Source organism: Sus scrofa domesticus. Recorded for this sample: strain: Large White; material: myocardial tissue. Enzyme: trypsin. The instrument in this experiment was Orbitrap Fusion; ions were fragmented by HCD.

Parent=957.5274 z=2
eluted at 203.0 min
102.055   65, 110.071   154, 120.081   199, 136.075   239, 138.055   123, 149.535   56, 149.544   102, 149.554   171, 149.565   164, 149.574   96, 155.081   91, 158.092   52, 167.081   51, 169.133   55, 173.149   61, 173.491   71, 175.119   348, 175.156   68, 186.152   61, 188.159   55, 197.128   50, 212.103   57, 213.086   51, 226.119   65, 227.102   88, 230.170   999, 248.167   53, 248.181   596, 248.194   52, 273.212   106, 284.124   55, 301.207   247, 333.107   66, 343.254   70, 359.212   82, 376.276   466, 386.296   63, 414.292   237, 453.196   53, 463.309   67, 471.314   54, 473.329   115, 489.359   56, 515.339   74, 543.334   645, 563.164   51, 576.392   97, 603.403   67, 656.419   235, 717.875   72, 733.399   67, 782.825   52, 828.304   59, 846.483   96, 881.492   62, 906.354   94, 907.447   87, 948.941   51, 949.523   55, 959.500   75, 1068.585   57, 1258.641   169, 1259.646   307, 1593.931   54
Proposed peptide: [+229.1629]-ALEIPGEELPGVFSAR (very likely)
Backbone bonds with an ion: 7 of 15
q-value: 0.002
Neutral mass: 1913.040 Da
Order not fixed by the main ion series: P5-E8, P10-A15
Ion assignments:
175.119,y1
733.399,y7
846.483,y8
1258.641,y12
301.207,b1
414.292,b2
543.334,b3
656.419,b4
1068.585,b8
158.092,y1-NH3
273.212,a1
386.296,a2
515.339,a3
284.124,internal-PGE
102.055,immonium E
120.081,immonium F
230.170,whole tag